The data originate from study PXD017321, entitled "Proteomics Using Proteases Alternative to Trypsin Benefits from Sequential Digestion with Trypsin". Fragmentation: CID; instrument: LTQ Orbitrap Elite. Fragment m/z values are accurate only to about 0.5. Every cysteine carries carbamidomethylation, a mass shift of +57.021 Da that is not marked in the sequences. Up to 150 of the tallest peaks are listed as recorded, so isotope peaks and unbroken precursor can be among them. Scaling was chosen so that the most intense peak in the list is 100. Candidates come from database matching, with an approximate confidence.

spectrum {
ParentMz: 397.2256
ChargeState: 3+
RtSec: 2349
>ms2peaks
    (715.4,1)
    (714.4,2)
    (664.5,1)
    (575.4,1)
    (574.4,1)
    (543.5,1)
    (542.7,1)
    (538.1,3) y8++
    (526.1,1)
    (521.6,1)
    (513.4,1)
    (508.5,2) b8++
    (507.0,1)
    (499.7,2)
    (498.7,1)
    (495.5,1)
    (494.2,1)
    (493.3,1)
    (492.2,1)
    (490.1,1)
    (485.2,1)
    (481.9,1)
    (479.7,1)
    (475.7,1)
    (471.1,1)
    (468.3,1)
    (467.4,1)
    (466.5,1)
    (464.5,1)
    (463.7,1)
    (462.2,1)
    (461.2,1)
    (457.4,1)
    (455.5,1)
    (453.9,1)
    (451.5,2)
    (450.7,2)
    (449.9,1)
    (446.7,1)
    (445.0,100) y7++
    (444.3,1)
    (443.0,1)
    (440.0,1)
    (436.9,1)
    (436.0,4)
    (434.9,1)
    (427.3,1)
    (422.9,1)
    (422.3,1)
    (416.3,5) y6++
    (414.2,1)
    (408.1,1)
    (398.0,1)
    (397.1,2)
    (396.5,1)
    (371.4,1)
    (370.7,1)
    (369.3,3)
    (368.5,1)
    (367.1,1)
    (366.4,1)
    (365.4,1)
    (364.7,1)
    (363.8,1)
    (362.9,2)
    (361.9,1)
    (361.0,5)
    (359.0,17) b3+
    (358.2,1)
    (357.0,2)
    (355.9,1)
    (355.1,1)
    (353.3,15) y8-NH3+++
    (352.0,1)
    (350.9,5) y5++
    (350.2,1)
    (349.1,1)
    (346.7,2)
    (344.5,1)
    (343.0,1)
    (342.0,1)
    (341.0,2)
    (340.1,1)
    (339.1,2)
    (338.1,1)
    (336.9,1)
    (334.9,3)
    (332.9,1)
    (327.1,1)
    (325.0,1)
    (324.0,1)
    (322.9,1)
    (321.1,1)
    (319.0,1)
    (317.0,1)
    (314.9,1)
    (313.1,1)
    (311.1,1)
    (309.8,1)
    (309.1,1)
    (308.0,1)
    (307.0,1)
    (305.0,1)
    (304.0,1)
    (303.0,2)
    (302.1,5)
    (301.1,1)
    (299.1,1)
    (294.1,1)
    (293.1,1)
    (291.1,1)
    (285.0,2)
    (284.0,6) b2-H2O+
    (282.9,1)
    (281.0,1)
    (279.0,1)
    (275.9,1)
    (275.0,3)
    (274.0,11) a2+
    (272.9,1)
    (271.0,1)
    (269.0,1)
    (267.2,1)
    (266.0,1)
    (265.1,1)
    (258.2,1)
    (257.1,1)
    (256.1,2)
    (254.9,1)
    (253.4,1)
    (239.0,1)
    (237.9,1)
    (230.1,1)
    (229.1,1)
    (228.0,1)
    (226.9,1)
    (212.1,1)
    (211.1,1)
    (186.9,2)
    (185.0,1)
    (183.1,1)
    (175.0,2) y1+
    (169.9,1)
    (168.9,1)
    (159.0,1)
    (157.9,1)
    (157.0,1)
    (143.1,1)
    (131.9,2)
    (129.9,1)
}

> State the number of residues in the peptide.
9 residues long.

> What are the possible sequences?
DWGMIKRKR, probability 99%

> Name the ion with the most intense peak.
The signal at m/z 445.0 corresponds to y7++, namely the last 7 residues (GMIKRKR), charge 2+.

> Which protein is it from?
Glutathione reductase (pgr1, P78965), residues 84 to 92.

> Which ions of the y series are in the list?
y1, y5, y6, y7 and y8.

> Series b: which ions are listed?
b3 and b8.